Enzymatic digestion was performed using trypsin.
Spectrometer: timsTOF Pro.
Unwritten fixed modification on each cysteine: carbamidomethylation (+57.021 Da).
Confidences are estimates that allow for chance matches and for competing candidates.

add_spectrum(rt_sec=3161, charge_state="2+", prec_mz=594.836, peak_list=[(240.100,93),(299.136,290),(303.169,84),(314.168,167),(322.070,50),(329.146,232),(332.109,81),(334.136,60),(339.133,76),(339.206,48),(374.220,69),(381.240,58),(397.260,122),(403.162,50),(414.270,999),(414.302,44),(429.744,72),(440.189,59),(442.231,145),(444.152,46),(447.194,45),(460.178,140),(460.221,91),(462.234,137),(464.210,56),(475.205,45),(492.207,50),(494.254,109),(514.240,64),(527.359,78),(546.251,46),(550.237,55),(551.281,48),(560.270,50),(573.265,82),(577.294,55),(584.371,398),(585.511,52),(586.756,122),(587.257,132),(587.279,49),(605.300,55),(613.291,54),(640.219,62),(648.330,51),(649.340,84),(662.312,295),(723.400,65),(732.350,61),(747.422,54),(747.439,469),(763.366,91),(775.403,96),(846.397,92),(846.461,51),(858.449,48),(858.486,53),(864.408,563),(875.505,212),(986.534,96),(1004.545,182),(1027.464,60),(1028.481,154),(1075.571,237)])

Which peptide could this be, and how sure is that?
IAEQYGIPLGK (0.99)

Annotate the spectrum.
b3 (314.168), AEQ internal (329.146), y7²⁺ (374.220), y4 (414.270), y8-NH3²⁺ (429.744), b4 (442.231), QYGI internal (462.234), AEQY internal (492.207), y9-NH3²⁺ (494.254), y5 (527.359), a5 (577.294), y6 (584.371), b5-H2O (587.279), b5 (605.300), b6 (662.312), y7 (747.439), b7 (775.403), y8-NH3 (858.486), y8 (875.505), y9-H2O (986.534), y9 (1004.545), y10 (1075.571)
Looks chimeric with: YYTDDWSLK (2+, m/z 595.77): y5 (648.330), y6 (763.366), y7 (864.408), y8 (1027.464)